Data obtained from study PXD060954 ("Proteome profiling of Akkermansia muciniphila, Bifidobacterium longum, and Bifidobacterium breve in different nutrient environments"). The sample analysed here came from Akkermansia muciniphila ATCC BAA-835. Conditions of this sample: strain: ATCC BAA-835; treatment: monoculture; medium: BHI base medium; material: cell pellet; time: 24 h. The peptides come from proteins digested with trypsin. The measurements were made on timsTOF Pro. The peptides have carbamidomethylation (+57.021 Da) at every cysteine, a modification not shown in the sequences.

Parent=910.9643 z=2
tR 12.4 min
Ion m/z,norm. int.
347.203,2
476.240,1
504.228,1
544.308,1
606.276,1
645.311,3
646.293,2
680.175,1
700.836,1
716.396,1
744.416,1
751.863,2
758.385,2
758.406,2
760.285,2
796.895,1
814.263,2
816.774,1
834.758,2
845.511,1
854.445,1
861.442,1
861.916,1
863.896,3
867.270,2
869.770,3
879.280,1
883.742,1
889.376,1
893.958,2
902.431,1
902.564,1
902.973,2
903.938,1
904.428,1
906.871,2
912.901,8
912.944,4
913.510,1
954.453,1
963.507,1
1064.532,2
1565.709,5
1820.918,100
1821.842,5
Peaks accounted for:
* 347.203 = y3
* 606.276 = y6
* 861.442 = y9
* 796.895 = y16++
* 645.311 = b6
* 758.385 = b7
* 902.431 = p-NH3++
* 1820.918 = p
Proposed sequence: DIHHAAITTIAASGDATR
Match probability: 90%
Not ruled out: none in contention
Modifications: none; Calculated monoisotopic mass: 1819.9177 Da; Share of listed intensity explained: 61%; Cleavages seen: 6 of 17; Species: Akkermansia muciniphila